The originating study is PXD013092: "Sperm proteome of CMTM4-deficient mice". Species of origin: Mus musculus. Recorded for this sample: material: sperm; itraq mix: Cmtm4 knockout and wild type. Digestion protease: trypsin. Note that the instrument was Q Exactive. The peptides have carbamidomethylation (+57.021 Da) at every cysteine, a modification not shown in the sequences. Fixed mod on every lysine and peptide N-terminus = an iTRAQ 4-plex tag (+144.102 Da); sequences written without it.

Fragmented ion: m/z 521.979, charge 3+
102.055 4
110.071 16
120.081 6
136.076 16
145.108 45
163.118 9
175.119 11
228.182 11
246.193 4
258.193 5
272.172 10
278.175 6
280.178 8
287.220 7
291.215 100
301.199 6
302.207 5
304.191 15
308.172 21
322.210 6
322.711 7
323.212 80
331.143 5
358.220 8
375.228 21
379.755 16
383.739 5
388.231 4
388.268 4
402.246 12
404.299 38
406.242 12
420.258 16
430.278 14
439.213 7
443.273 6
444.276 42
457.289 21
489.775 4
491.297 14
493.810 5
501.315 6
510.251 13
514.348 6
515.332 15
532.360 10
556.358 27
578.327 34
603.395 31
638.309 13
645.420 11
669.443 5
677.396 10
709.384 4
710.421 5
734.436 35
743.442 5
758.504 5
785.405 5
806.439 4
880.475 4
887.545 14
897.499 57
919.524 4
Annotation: 291.215 is y1, 420.258 is y2, 491.297 is y3, 578.327 is y4, 677.396 is y5, 806.439 is y6, 919.524 is y7, 258.193 is b1, 645.420 is b3, 323.212 is b3²⁺, 758.504 is b4, 379.755 is b4²⁺, 887.545 is b5, 444.276 is b5²⁺, 493.810 is b6²⁺, 402.246 is y2-H2O, 501.315 is internal-KDL, 102.055 is E immonium, 145.108 is whole tag
Putative peptide: LKDLEVSAEK
Reliability: 0.99
Modifications: only the fixed ones; Calculated monoisotopic mass: 1562.9245 Da; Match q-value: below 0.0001; Protein match: BAG family molecular chaperone regulator 1 (Bag1, Q60739); Protein's organism: Mus musculus; Measured neutral mass: 1562.915 Da; Residues whose order the peaks leave open: K2-D3